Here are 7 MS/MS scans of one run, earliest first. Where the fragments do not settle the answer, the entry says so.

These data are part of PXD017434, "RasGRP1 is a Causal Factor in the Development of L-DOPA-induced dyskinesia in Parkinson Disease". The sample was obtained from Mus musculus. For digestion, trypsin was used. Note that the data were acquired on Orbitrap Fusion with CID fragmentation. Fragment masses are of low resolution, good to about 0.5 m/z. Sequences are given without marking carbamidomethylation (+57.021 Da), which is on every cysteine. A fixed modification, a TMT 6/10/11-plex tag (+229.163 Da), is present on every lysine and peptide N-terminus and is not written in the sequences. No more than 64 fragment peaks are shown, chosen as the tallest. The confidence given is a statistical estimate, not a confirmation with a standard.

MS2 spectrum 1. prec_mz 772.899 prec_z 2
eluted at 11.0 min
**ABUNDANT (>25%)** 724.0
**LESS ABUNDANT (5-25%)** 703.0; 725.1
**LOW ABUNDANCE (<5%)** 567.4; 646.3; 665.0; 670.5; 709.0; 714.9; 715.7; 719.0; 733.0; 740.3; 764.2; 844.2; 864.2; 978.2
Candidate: QSRS(ph)PLPSHAR (prob. 0.35) / QS(ph)RSPLPSHAR (prob. 0.25) / none of these (prob. 0.40)
Same sequence; the site is what is uncertain.
Peak assignments for the first candidate:
precursor-H3PO4++ 724.0
y5+ 567.4
a4+ 740.3
b4-H3PO4+ 670.5

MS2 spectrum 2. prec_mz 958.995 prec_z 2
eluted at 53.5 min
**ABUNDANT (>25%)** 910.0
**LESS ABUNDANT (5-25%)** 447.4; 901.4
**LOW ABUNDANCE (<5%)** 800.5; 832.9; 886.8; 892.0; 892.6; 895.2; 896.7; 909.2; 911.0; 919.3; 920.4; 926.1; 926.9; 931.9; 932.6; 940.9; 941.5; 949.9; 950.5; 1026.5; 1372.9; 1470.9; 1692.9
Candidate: RSSLNSINS(ph)SDAK (prob. 0.25) / RSSLNSINSS(ph)DAK (prob. 0.15) / RSSLNS(ph)INSSDAK (prob. 0.10) / RSS(ph)LNSINSSDAK (prob. 0.05) / none of these (prob. 0.45)
Same sequence; the site is what is uncertain.
Peak assignments for the first candidate:
precursor-H3PO4++ 910.0
y2+ 447.4
b11+ 1470.9
precursor-H2O++ 949.9
b11-H3PO4+ 1372.9

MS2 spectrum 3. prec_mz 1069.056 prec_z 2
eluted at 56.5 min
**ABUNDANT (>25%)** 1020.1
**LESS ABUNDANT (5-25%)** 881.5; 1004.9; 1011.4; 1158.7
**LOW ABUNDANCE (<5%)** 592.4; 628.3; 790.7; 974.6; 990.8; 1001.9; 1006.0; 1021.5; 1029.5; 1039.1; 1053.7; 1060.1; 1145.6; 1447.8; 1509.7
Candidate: AGGGRPSS(ph)PSPSVVSEK (prob. 0.70) / AGGGRPS(ph)SPSPSVVSEK (prob. 0.15) / none of these (prob. 0.15)
Same sequence; the site is what is uncertain.
Peak assignments for the first candidate:
precursor-H3PO4++ 1020.1
y9+ 1158.7
b8-H3PO4+ 881.5
y7+ 974.6
b5+ 628.3
b10-H2O+ 1145.6
y3+ 592.4
b14-H3PO4+ 1447.8

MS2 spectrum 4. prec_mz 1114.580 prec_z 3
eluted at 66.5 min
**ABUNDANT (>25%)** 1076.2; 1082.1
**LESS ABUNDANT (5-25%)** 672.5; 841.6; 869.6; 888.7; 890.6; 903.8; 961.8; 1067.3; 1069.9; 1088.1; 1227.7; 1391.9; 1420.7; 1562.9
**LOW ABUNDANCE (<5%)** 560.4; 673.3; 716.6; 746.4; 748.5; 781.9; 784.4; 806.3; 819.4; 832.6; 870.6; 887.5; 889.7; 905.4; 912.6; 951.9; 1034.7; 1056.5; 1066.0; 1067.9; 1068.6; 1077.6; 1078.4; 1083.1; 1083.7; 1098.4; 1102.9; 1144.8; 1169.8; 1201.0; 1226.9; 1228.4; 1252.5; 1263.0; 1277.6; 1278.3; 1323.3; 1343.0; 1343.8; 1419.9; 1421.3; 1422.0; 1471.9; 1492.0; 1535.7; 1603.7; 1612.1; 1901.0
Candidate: KEGDGSATTDAAPATS(ph)PKAEEPSK (prob. 0.95)
Bond coverage: 9 of 23
Peak assignments:
precursor-H3PO4+++ 1082.1
y4-NH3+ or y8++ 672.5
b4+ 888.7
y14++ 961.8
b10+ 1420.7
b12+ 1562.9
y12++ 890.6
y12-H3PO4++ 841.6
y16++ 1069.9
b16-H3PO4+ 1901.0
b12++ 781.9
y3+ 560.4
y14-H3PO4++ 912.6
b21-H3PO4++ 1343.0
b19++ 1263.0
y10+ 1612.1
y8+ 1343.8
b20-H3PO4++ 1278.3
b11+ 1492.0
b11++ 746.4

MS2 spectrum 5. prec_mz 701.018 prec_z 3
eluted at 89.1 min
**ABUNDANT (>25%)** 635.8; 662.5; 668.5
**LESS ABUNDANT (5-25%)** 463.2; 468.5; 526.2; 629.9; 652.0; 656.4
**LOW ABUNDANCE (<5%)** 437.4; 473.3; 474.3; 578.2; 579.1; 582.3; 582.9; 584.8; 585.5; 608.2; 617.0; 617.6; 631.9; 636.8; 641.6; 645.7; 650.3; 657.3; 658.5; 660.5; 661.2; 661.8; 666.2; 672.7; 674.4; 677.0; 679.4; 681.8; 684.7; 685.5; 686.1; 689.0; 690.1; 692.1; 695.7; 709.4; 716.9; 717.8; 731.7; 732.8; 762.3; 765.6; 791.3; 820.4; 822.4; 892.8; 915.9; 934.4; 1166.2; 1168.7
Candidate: SS(ph)SISS(ph)IDKDSK (prob. 0.30) / SSS(ph)ISS(ph)IDKDSK (prob. 0.30) / S(ph)SSISS(ph)IDKDSK (prob. 0.15) / SS(ph)SIS(ph)SIDKDSK (prob. 0.10) / none of these (prob. 0.15)
Same sequence; the site is what is uncertain.
Peak assignments for the first candidate:
precursor-H3PO4+++ 668.5
y4++ 468.5
y2+ 463.2
y6++ 582.3
y8-H3PO4++ 660.5
b3-H3PO4+ 473.3

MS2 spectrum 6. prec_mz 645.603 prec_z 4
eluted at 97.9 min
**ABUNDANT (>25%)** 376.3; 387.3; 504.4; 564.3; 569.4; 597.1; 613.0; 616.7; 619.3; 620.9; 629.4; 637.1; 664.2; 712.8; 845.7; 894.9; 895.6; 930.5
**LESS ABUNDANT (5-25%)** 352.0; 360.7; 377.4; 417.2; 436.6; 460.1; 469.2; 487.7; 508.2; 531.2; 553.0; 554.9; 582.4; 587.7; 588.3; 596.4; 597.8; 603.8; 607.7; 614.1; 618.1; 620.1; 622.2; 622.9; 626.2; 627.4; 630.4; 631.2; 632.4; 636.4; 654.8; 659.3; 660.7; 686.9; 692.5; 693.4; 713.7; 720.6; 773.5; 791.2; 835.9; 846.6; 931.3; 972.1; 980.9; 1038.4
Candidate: ETPSIEKT(ph)PPAVATDQK (prob. 0.60) / ET(ph)PSIEKTPPAVATDQK (prob. 0.20) / ETPS(ph)IEKTPPAVATDQK (prob. 0.15)
Same sequence; the site is what is uncertain.
Peak assignments for the first candidate:
b8-H3PO4++ 664.2
b12++ 894.9
b13++ 930.5
y2+ 504.4
y1+ 376.3
b8++ or b9-H3PO4++ 712.8
b11++ 845.7
y3+ 619.3
y4+ 720.6
y5-H2O+ 773.5
y1+ M+1 377.4
y3+ M+1 620.1

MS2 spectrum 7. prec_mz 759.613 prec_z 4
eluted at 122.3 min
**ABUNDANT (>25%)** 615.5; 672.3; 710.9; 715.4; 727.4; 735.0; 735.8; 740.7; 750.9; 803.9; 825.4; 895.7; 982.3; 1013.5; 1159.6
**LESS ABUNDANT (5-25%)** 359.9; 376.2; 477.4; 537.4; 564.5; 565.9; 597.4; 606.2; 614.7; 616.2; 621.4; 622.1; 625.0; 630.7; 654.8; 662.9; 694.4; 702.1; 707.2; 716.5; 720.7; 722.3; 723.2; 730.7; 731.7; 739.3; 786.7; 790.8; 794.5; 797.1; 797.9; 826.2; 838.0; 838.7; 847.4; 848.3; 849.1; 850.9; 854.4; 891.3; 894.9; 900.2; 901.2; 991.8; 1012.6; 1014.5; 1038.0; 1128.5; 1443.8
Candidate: Y(ph)NSPELDEEGYSIRPEEPGSTK (prob. 0.80) / YNS(ph)PELDEEGYSIRPEEPGSTK (prob. 0.20)
Same sequence; the site is what is uncertain.
Peak assignments for the first candidate:
b14++ 982.3
b17++ 1159.6
y10++ 672.3
y11++ 715.4
y13++ 825.4
y9++ 615.5
b11++ 803.9
b6+ 1013.5
b13-H2O++ 894.9
y8++ 537.4
b5+ 900.2
b7+ 1128.5
b6+ M+1 1014.5
y6+ or b12++ 847.4
y1+ 376.2
b10+ 1443.8
y3+ 564.5
b5+ M+1 901.2
y5++ 359.9
y12++ 797.1
y2+ or y11+++ 477.4
y4+ 621.4